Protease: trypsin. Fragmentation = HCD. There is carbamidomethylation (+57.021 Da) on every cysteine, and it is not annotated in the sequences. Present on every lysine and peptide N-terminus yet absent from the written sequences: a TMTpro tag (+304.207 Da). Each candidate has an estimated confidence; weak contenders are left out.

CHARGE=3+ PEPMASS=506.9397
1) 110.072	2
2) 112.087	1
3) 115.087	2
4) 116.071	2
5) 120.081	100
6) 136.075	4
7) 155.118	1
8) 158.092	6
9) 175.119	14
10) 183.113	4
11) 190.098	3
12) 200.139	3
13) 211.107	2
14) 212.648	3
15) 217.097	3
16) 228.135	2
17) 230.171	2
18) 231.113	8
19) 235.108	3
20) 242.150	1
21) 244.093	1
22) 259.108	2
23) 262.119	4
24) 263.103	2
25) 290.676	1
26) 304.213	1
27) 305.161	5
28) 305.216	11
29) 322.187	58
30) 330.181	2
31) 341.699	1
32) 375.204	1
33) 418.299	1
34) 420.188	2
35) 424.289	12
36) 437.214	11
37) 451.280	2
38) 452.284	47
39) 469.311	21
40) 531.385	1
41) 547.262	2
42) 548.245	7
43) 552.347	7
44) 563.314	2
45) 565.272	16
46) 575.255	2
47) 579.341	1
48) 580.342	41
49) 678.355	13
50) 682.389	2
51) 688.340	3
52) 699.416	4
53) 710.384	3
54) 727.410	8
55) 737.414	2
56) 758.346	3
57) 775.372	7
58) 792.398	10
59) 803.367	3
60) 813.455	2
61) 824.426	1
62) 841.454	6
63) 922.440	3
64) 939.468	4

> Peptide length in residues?
9 residues.

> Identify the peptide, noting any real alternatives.
FQFNLQDFR
Confidence in the match: secure

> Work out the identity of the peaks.
  175.119 y1+
  322.187 y2+
  437.214 y3+
  565.272 y4+
  678.355 y5+
  792.398 y6+
  939.468 y7+
  452.284 b1+
  580.342 b2+
  727.410 b3+
  841.454 b4+
  158.092 y1-NH3+
  305.161 y2-NH3+
  420.188 y3-NH3+
  547.262 y4-H2O+
  548.245 y4-NH3+
  775.372 y6-NH3+
  922.440 y7-NH3+
  563.314 b2-NH3+
  710.384 b3-NH3+
  824.426 b4-NH3+
  424.289 a1+
  552.347 a2+
  699.416 a3+
  813.455 a4+
  200.139 NL-CO internal
  228.135 NL internal
  235.108 DF-CO internal
  242.150 LQ internal
  244.093 QD internal
  262.119 FN internal
  263.103 DF internal
  375.204 FNL internal
  112.087 Imm-R-NH3
  120.081 Imm-F
  305.216 tag ion

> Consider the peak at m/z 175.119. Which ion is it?
The peak at m/z 175.119 is the ion y1+, which here means the last residue (R), charge 1+.

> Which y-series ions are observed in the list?
y1, y2, y3, y4, y5, y6 and y7.